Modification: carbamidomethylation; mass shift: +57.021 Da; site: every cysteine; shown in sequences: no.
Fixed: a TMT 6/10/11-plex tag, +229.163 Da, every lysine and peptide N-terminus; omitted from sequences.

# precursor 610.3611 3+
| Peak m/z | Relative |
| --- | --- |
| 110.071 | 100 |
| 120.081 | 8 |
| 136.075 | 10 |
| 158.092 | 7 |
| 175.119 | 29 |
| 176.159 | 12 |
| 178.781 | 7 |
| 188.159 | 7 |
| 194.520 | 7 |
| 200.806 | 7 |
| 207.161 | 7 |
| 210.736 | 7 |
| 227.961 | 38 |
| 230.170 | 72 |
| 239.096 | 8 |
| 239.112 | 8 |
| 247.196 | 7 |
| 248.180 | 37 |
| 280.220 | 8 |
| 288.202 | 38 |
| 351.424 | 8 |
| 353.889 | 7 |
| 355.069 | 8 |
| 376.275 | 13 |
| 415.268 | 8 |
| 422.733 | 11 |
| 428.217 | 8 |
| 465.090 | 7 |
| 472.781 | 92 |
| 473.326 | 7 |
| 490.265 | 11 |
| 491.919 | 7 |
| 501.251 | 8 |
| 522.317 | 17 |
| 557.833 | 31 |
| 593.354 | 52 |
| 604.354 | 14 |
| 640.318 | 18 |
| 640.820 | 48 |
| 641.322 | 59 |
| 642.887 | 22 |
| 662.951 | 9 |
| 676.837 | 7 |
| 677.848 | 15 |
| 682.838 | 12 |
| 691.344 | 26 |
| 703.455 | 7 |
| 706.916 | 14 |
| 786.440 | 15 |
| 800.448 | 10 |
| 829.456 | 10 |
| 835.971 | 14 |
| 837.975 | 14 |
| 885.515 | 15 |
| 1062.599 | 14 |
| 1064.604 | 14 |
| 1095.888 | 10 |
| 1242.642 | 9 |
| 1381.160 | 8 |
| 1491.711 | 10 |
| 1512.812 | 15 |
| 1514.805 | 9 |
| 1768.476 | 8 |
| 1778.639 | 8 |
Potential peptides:
1. KNQDVAAVQEIR (0.99)
PTMs: only the fixed ones
Chemical formula: C73[13C]8H139N21[15N]2O24
Precursor error: +2.3 ppm
Share of listed intensity explained: 38%
Cleavages seen: 10 of 11
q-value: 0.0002
Observed mass: 1828.061 Da
Assignments: 158.092 is y1-NH3+, 175.119 is y1+, 230.170 is cleaved tag, 288.202 is y2+, 415.268 is b3++, 428.217 is internal AVQE, 472.781 is b4++, 522.317 is b5++, 557.833 is b6++, 593.354 is b7++, 604.354 is parent-H2O+++, 642.887 is b8++, 706.916 is b9++, 786.440 is y7+, 885.515 is y8+, 1242.642 is y11+

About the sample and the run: Source species: Drosophila melanogaster. The sample: material: embryos; time: 18-24 h after egg laying; extract: anti-HA immunoprecipitation; mixed conditions: BRWD3-HA IP and Oregon-R control IP, 3 replicates each. Proteins were proteolysed with trypsin. Data were collected with HCD fragmentation on Orbitrap Fusion.